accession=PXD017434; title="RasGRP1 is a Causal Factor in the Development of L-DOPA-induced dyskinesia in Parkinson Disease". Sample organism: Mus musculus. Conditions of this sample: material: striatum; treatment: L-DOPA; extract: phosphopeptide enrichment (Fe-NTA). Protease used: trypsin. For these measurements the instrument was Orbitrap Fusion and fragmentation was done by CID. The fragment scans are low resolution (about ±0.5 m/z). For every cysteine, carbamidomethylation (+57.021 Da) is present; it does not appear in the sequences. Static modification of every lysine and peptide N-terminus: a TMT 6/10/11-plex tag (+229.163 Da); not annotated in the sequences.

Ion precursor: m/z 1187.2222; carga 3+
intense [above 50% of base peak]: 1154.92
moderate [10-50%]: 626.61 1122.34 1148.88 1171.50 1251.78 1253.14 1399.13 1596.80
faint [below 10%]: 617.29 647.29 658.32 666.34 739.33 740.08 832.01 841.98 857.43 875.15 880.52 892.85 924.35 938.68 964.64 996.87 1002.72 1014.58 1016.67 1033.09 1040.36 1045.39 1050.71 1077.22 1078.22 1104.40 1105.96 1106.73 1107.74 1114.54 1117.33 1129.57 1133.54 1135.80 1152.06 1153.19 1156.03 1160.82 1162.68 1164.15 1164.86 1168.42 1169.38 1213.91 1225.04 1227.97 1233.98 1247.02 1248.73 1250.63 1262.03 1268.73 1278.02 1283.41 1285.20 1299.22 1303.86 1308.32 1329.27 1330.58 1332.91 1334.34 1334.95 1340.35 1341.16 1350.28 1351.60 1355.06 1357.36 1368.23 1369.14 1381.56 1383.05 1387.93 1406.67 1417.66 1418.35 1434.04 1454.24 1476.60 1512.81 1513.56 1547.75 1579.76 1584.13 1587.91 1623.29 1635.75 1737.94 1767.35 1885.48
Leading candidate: LGAEEERPGT(+79.97)PELAPAPMQAAAVAEPMPS(+79.97)PR
Estimated confidence: 99%
Modified residues: phosphorylation on T10 and phosphorylation on S29
Elemental formula: C144[13C]4H242N39[15N]O53P2S2
Matched intensity: 30%
Cleavages seen: 5 of 30
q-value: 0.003
Protein: SH3 and multiple ankyrin repeat domains protein 3 (Shank3, Q4ACU6)
Taxon: Mus musculus
Precursor neutral mass: 3558.645 Da
Stretches of unproven order: L1-E6, G9-A21, A22-E25, P26-R31
Peak annotations: 1225.04 -> y23++, 1351.60 -> y25++, 1014.58 -> b7+, 1213.91 -> b21++, 1399.13 -> b25++, 666.34 -> y6-H3PO4+, 1251.78 -> b10-H3PO4+, 626.61 -> b10-H3PO4++, 739.33 -> b12-H3PO4++, 1164.86 -> b21-H3PO4++, 1285.20 -> b24-H3PO4++, 1154.92 -> parent-H3PO4+++